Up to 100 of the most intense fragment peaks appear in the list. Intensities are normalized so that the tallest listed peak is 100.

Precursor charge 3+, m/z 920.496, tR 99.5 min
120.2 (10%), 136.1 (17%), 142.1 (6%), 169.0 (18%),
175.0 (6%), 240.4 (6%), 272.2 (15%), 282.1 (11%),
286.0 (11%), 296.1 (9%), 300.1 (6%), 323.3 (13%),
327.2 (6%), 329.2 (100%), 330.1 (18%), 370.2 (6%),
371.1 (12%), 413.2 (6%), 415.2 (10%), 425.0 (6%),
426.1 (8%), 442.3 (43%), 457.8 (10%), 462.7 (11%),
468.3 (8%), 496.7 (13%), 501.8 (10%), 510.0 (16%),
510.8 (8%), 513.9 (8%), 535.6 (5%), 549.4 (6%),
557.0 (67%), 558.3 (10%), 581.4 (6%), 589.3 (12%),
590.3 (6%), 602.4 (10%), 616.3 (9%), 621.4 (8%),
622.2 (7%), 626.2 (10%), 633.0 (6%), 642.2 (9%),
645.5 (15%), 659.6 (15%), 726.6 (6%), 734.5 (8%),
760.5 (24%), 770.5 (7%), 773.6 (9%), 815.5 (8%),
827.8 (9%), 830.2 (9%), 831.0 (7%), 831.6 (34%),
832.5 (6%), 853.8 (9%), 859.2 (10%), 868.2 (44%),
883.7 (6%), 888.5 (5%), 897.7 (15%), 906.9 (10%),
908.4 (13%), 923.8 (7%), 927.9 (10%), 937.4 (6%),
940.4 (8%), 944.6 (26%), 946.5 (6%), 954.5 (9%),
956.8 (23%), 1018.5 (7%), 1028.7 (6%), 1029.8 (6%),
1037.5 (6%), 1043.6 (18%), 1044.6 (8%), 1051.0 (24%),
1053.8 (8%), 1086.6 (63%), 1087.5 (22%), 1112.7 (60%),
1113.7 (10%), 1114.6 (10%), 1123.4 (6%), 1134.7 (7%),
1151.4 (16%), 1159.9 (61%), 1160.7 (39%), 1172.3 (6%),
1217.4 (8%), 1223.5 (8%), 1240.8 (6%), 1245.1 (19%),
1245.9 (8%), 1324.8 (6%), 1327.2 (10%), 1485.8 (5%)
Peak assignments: 120.2 (Imm-F), 136.1 (Imm-Y), 175.0 (y1), 272.2 (b2), 323.3 (y6++), 329.2 (b3), 442.3 (b4), 557.0 (y11++), 589.3 (b5), 590.3 (b5 isotope), 645.5 (y6), 760.5 (y7), 773.6 (y21+++), 815.5 (b14-H2O++), 830.2 (y23+++), 831.6 (y8), 832.5 (y8 isotope), 859.2 (y16++), 868.2 (y24+++), 908.4 (b16++), 944.6 (y9), 1043.6 (b9), 1044.6 (b9 isotope), 1051.0 (y19++), 1086.6 (y20++), 1112.7 (y11), 1113.7 (y11 isotope), 1159.9 (y21++), 1245.1 (y23++), 1324.8 (b12)
Suggested sequence: [+43.0058]-DLGLFANLRPAIC[+57.0215]YPALADASALKR
Confidence: fair
Could also be: none close
Neutral mass: 2758.466 Da

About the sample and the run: In terms of species, the sample is from Methylorubrum extorquens PA1. Experimental condition: strain: PA1; material: bacterial cells. Protease for the digest: trypsin. Tandem mass spectra were obtained on Orbitrap Fusion by means of HCD fragmentation. MS2 resolution: low (0.5 m/z tolerance).